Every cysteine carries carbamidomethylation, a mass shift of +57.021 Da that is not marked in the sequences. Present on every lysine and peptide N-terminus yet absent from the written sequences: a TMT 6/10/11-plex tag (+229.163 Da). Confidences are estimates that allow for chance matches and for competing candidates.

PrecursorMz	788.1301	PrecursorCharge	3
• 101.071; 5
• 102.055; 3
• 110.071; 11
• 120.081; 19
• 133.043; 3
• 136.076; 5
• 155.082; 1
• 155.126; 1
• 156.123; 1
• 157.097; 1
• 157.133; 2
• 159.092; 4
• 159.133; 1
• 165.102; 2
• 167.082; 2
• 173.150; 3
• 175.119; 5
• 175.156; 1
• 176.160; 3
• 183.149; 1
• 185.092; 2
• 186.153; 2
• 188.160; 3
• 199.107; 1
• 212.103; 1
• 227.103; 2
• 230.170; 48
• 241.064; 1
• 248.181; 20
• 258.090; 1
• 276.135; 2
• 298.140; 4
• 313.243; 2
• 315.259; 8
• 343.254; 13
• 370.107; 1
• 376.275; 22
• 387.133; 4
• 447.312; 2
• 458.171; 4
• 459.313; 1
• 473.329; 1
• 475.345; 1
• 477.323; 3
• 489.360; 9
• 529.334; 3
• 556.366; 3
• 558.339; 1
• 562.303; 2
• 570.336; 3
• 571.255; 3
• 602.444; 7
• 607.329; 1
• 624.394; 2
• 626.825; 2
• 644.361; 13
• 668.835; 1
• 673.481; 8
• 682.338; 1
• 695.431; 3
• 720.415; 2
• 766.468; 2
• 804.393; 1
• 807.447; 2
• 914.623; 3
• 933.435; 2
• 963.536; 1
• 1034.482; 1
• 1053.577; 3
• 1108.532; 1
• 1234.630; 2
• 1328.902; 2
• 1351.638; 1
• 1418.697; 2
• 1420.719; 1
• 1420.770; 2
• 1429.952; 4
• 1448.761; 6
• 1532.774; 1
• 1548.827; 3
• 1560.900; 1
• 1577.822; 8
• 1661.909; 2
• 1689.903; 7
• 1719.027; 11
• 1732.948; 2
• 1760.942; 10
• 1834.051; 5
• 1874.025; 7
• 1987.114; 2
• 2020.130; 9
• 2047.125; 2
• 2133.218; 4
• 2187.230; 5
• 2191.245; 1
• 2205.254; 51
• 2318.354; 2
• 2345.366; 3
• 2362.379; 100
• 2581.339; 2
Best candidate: LWDCETGKQLALLK - very strong, 99%
Elemental formula: C99[13C]12H183N22[15N]3O28S
Calculated monoisotopic mass: 2361.3699 Da
Error: -0.6 ppm
Matched intensity: 57%
Cleavages seen: 11 of 13
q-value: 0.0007
Protein match: Eukaryotic translation initiation factor 3 subunit I (EIF3I, Q13347)
Residues: 78-91
Species: Homo sapiens
Observed mass: 2361.368 Da
Stretches of unproven order: G7-K8, Q9-L10
Ion assignments: 101.071 -> Imm-Q | 102.055 -> Imm-E | 133.043 -> Imm-C(cam) | 159.092 -> Imm-W | 230.170 -> intact tag | 315.259 -> a1 | 343.254 -> b1 | 376.275 -> y1 | 489.360 -> y2 | 529.334 -> b2 | 602.444 -> y3 | 644.361 -> b3 | 673.481 -> y4 | 804.393 -> b4 | 914.623 -> y6 | 933.435 -> b5 | 1034.482 -> b6 | 1328.902 -> y8 | 1420.770 -> a8 | 1429.952 -> y9 | 1448.761 -> b8 | 1661.909 -> a10 | 1689.903 -> b10 | 1719.027 -> y11 | 1732.948 -> a11 | 1760.942 -> b11 | 1834.051 -> y12 | 1874.025 -> b12 | 1987.114 -> b13 | 2020.130 -> y13 | 2362.379 -> precursor

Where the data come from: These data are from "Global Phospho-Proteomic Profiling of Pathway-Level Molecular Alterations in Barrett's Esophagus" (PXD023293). Sample origin: Homo sapiens. Conditions of this sample: material: esophageal biopsy; multiplexed: Barrett's esophagus, paired adjacent normal and non-Barrett's control biopsies. Proteolysis was carried out with trypsin. The peptides were measured on Q Exactive HF-X. Processing: isotope clusters collapsed and converted to charge 1; other peaks left as measured.